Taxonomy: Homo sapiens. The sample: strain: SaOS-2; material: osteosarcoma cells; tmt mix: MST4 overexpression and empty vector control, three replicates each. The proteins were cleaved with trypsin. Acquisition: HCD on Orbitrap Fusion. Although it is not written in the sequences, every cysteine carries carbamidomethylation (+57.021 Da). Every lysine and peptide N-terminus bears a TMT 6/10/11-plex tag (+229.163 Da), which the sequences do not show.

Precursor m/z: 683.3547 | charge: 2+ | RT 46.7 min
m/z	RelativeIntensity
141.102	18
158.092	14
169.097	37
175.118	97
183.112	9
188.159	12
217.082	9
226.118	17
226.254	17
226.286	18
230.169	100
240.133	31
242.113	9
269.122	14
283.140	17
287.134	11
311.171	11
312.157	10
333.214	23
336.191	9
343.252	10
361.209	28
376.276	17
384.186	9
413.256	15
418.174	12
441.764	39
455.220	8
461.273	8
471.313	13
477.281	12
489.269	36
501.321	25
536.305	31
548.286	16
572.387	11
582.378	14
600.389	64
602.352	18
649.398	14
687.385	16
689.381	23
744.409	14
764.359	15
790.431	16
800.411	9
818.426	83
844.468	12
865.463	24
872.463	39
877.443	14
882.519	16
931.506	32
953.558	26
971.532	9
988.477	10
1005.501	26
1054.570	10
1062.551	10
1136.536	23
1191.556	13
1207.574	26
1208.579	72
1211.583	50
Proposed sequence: MQLSEIMER (confidence 99%)
Protein match: Nucleolar protein 14 (NOP14, P78316) | Protein's organism: Homo sapiens
Labelled peaks: y1-NH3 158.092 | y1 175.118 | tag ion 230.169 | y2-NH3 287.134 | a1 333.214 | b1 361.209 | y3-NH3 418.174 | a2 461.273 | b2 489.269 | y4 548.286 | b3 602.352 | b4 689.381 | y6 764.359 | a5 790.431 | b5-H2O 800.411 | b5 818.426 | y7 877.443 | b6 931.506 | y8-NH3 988.477 | y8 1005.501 | b7 1062.551